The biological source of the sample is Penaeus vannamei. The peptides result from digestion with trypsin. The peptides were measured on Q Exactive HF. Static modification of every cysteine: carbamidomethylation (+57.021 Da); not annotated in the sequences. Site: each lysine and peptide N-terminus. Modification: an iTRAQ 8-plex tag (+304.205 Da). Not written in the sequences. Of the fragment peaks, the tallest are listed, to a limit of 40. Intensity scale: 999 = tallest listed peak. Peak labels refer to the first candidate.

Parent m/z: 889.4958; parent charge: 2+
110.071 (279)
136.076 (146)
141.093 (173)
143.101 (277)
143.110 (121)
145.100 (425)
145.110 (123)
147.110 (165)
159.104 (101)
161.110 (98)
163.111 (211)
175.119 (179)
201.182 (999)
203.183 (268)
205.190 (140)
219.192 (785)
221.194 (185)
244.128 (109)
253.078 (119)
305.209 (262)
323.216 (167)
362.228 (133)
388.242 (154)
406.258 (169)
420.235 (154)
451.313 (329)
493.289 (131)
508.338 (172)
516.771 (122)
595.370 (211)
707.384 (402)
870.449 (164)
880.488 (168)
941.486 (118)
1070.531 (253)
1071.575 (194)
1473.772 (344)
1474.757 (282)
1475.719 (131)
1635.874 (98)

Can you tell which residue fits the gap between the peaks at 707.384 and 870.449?
The match is tyrosine (Y): gap 163.065, residue mass 163.063.

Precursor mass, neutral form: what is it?
M = (m/z − 1.00728) × 2 = 1776.977 Da.

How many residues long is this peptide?
The peptide has 11 residues.

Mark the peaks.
{"451.313": "y1 +K", "508.338": "y2 +G", "595.370": "y3 +S", "406.258": "b1 +T", "493.289": "b2 +S", "707.384": "b4 +VD", "870.449": "b5 +Y", "941.486": "b6 +A", "1070.531": "b7 +E", "880.488": "parent-H2O^2+", "136.076": "Y immonium"}

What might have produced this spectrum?
TSVDYAEISGK, probability 0.99

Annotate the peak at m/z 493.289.
The ion b2 gives the peak at m/z 493.289; it corresponds to the first 2 residues (TS), charge 1+.

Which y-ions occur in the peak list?
y1, y2 and y3.